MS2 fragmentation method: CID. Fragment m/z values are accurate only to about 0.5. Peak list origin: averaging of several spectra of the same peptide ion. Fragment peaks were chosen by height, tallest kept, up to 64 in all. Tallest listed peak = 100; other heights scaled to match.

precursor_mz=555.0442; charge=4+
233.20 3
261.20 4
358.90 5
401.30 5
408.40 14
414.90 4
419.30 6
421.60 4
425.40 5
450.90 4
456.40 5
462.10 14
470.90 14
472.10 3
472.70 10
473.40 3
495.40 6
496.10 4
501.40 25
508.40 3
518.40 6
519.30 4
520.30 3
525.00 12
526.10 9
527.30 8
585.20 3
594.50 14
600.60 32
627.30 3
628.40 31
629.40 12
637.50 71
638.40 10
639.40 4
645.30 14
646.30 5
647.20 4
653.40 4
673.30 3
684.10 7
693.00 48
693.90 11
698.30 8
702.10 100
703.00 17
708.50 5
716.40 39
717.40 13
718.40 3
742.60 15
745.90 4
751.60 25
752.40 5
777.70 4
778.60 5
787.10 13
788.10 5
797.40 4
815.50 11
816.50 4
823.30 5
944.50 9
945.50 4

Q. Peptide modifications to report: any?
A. Nope.

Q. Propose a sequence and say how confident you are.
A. FLSAPEAVEYGLVDSILTHR 0.99

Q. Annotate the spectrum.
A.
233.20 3 a(2)
261.20 4 b(2)
358.90 5 unassigned
401.30 5 b(4)-H2O
408.40 14 b(8)²⁺
414.90 4 unassigned
419.30 6 b(4)
421.60 4 unassigned
425.40 5 unassigned
450.90 4 unassigned
456.40 5 unassigned
462.10 14 unassigned
470.90 14 y(8)²⁺
472.10 3 unassigned
472.70 10 unassigned
473.40 3 unassigned
495.40 6 unassigned
496.10 4 unassigned
501.40 25 y(13)³⁺
508.40 3 y(4)-H2O
518.40 6 unassigned
519.30 4 unassigned
520.30 3 unassigned
525.00 12 y(14)³⁺
526.10 9 unassigned
527.30 8 unassigned
585.20 3 unassigned
594.50 14 unassigned
600.60 32 y(16)³⁺
627.30 3 b(6)-H2O
628.40 31 y(11)-H2O²⁺
629.40 12 unassigned
637.50 71 y(11)²⁺
638.40 10 unassigned
639.40 4 unassigned
645.30 14 b(6)
646.30 5 b(6) isotope
647.20 4 unassigned
653.40 4 unassigned
673.30 3 unassigned
684.10 7 unassigned
693.00 48 y(12)-H2O²⁺
693.90 11 unassigned
698.30 8 unassigned
702.10 100 y(12)²⁺
703.00 17 unassigned
708.50 5 y(6)-H2O
716.40 39 b(7)
717.40 13 b(7) isotope
718.40 3 unassigned
742.60 15 y(13)-H2O²⁺
745.90 4 unassigned
751.60 25 y(13)²⁺
752.40 5 unassigned
777.70 4 unassigned
778.60 5 unassigned
787.10 13 y(14)²⁺
788.10 5 unassigned
797.40 4 b(8)-H2O
815.50 11 b(8)
816.50 4 b(8) isotope
823.30 5 unassigned
944.50 9 b(9)
945.50 4 b(9) isotope